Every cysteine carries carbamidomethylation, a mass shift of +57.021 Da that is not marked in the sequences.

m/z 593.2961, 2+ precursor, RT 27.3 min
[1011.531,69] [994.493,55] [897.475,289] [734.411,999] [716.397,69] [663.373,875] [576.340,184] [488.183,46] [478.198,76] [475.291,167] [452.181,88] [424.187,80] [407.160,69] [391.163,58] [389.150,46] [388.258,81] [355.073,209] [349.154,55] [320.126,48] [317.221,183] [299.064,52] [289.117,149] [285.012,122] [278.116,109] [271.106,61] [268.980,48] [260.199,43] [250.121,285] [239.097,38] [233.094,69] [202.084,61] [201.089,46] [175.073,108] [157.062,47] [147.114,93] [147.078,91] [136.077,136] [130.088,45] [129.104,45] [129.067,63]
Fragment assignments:
147.114 y1
260.199 y2
317.221 y3
388.258 y4
475.291 y5
576.340 y6
663.373 y7
734.411 y8
897.475 y9
175.073 b2
289.117 b3
452.181 b4
129.104 y1-18
130.088 y1-17
716.397 y8-18
994.493 y10-17
157.062 b2-18
271.106 b3-18
147.078 a2
424.187 a4
129.067 AG internal
202.084 SN internal
250.121 NY-28 internal
278.116 NY internal
349.154 NYA internal
136.077 imm(Y)
Peptide call: SSNYASTSAGLK
Posterior probability: 99%
Also possible: nothing close
Modified residues: none
Error: +8.7 ppm
Cleavages seen: 10 of 11
Protein match: BRISC complex subunit Abraxas 2 (ABRAXAS2, Q15018)
Taxon: Homo sapiens
Neutral mass: 1184.578 Da

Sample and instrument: organism=Homo sapiens. Frag. method: HCD.